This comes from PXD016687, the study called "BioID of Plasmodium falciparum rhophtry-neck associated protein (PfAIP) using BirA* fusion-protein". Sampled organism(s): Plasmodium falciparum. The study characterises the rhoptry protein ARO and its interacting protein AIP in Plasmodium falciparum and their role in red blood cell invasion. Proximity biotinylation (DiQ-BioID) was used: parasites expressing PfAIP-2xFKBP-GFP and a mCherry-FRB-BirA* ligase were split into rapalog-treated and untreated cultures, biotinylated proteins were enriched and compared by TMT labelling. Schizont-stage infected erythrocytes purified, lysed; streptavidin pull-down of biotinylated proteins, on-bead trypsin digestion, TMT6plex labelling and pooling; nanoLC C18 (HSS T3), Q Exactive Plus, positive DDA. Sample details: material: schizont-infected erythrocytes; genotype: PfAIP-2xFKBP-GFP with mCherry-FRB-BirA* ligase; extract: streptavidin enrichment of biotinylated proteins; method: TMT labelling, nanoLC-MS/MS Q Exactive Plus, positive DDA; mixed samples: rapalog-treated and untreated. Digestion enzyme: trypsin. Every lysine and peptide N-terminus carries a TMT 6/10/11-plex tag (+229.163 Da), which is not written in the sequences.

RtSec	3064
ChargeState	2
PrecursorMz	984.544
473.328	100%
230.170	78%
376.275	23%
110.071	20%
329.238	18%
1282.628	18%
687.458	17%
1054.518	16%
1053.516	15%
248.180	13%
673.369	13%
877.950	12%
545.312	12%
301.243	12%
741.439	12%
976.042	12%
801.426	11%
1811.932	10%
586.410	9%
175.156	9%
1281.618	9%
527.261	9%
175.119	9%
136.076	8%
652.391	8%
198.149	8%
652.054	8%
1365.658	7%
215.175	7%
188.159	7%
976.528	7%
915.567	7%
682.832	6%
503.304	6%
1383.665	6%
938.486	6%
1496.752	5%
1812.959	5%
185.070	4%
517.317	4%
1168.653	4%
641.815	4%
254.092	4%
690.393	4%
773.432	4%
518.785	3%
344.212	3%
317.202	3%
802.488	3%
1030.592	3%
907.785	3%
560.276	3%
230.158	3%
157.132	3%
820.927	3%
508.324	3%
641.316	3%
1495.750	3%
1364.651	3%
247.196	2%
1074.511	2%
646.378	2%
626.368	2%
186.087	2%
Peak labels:
y1 +K	376.275
y2 +P	473.328
y3 +L	586.410
y4 +T	687.458
y5 +D	802.488
y6 +I	915.567
y7 +D	1030.592
b1 +V	329.238
b3 +SE	545.312
b4 +Q	673.369
b5 +Q	801.426
b6 +H	938.486
b7 +D	1053.516
b7(2+)	527.261
b9 +ID	1281.618
b9(2+)	641.316
b11 +TL	1495.750
b10-18	1364.651
b10-17	1365.658
b10-18(2+)	682.832
a1	301.243
a3	517.317
a5	773.432
imm H	110.071
tag ion	230.170
b9(2+) isotope	641.815
b7 isotope	1054.518
Putative peptide: VSEQQHDIDTLPK
Confidence in the match: 99%
PTMs: only the fixed ones
Formula: C80[13C]8H144N20[15N]2O28
Calculated monoisotopic mass: 1967.0730 Da
Bond coverage: 11 of 12
Taxon: Plasmodium falciparum
Observed mass: 1967.073 Da